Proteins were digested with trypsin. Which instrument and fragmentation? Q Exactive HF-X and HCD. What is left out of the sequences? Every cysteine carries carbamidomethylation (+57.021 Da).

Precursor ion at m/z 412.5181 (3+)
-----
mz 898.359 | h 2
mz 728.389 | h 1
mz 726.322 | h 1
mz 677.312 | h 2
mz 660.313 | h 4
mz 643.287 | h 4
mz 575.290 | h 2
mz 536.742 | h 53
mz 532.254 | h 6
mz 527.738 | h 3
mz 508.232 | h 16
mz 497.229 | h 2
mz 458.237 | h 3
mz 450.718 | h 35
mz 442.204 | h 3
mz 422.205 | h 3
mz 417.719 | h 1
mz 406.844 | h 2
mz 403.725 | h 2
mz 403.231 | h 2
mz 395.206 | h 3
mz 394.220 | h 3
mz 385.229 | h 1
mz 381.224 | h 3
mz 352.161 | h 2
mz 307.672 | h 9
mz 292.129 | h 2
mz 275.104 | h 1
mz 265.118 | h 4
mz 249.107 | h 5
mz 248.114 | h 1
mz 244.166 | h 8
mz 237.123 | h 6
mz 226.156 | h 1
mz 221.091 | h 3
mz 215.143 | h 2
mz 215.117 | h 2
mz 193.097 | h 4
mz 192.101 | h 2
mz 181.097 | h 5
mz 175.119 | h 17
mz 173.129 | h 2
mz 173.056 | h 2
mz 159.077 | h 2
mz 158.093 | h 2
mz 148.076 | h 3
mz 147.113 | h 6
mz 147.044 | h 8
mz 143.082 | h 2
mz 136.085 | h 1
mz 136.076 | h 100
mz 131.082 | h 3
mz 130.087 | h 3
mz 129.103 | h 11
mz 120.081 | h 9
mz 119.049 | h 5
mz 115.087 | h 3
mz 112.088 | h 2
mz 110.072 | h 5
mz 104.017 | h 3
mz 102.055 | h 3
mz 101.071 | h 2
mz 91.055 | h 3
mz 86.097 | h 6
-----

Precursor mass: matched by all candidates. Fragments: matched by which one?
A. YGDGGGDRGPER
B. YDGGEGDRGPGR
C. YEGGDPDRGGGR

A, YGDGGGDRGPER. b and y ions matched in the spectrum: 8 for A, 4 for B and 2 for C.

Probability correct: 99%
Interpreted peaks: y1 175.119 | y4 458.237 | y5++ 307.672 | y8++ 422.205 | y9++ 450.718 | y10++ 508.232 | y11++ 536.742 | b2 221.091 | y1-NH3 158.093 | y9-NH3++ 442.204 | y11-H2O++ 527.738 | a2 193.097 | p-NH3+++ 406.844 | GD internal 173.056 | immonium E 102.055 | immonium R-NH3 112.088 | immonium Y 136.076